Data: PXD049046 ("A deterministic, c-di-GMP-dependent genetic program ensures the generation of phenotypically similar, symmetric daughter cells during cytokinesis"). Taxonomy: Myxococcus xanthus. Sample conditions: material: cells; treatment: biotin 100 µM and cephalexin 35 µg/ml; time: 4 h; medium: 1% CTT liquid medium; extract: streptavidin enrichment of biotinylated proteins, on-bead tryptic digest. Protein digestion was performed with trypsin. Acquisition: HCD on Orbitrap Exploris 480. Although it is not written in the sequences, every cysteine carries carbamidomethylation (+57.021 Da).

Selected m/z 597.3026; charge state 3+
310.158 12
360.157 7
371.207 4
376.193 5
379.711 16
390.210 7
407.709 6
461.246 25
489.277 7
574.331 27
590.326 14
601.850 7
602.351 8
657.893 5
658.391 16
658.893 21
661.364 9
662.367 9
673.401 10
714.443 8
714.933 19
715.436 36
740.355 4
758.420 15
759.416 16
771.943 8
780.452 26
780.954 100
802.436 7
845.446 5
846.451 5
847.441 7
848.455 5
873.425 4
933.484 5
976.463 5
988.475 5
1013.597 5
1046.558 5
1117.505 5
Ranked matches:
1. TFQAK[Biotin]ADEVLAQSR - outside chance
Measured neutral mass: 1788.886 Da
Peak annotations:
310.158 12 unassigned
360.157 7 b3-NH3
371.207 4 unassigned
376.193 5 unassigned
379.711 16 unassigned
390.210 7 y3
407.709 6 unassigned
461.246 25 y4
489.277 7 unassigned
574.331 27 y5
590.326 14 unassigned
601.850 7 unassigned
602.351 8 unassigned
657.893 5 unassigned
658.391 16 unassigned
658.893 21 unassigned
661.364 9 unassigned
662.367 9 unassigned
673.401 10 y6
714.443 8 unassigned
714.933 19 unassigned
715.436 36 unassigned
740.355 4 unassigned
758.420 15 unassigned
759.416 16 unassigned
771.943 8 unassigned
780.452 26 unassigned
780.954 100 unassigned
802.436 7 y7
845.446 5 unassigned
846.451 5 unassigned
847.441 7 unassigned
848.455 5 unassigned
873.425 4 b6
933.484 5 unassigned
976.463 5 unassigned
988.475 5 b7
1013.597 5 unassigned
1046.558 5 unassigned
1117.505 5 b8